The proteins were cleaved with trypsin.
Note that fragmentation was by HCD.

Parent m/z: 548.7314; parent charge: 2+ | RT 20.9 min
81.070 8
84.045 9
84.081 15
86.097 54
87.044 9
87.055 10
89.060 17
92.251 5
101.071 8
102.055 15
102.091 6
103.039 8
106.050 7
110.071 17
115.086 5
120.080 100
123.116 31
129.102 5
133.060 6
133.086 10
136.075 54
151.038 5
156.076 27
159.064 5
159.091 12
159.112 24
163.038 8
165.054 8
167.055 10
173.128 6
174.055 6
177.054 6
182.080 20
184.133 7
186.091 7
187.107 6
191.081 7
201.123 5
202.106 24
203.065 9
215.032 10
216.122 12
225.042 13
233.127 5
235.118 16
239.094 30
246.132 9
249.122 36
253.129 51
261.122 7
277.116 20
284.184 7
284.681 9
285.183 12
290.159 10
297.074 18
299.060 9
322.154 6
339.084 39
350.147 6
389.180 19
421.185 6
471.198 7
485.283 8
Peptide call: FEYWAM[Oxidation]PH
Certainty: 45%
Alternatives: n/a
Matched peaks: 84.045: immonium E-H2O, 102.055: immonium E, 110.071: immonium H, 120.080: immonium F, 136.075: immonium Y, 156.076: y1, 159.091: immonium W, 235.118: y2-H2O, 249.122: a2, 253.129: y2, 277.116: b2, 421.185: YWA internal, 471.198: y4